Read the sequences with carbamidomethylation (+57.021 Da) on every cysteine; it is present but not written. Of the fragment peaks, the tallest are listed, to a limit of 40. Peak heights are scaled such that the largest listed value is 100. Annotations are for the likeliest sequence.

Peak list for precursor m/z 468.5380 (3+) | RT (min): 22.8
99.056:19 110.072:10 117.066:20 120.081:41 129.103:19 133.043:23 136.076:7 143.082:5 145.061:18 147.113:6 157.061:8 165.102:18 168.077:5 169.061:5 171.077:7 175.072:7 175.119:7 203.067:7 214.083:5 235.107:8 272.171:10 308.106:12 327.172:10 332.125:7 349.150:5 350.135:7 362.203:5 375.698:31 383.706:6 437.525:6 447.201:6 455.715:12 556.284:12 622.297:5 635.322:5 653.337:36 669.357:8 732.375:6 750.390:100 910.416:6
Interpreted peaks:
147.11	y1
362.20	y3
556.28	y5
653.34	y6
327.17	y6 2+
750.39	y7
375.70	y7 2+
910.42	y8
455.72	y8 2+
145.06	b2
129.10	y1-H2O
635.32	y6-H2O
732.38	y7-H2O
447.20	y8-NH3 2+
214.08	b3-H2O
117.07	a2
157.06	int(SS-H2O)
175.07	int(SS)
203.07	int(SD)
308.11	int(FC)
332.13	int(SDF-H2O)
350.14	int(SDF)
110.07	immonium H
120.08	immonium F
133.04	immonium C(cam)
ID: GSSDFCPPGHNTK (99%)
Error: -1.0 ppm; Explained intensity: 78%; From protein: Decorin (DCN, P07585); Organism: Homo sapiens; Residues the ladder does not order: G1-S2, S3-F5, G9-H10, N11-T12

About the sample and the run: The sample is from Homo sapiens. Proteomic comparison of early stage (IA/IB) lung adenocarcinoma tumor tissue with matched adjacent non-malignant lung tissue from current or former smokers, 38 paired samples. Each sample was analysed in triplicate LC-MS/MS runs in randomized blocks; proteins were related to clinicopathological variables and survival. Sample conditions: material: lung tissue; clinical group: adjacent non-malignant lung tissue; method: nanoLC-MS/MS, Q Exactive Plus, data-dependent, label-free. Fragmentation method: HCD.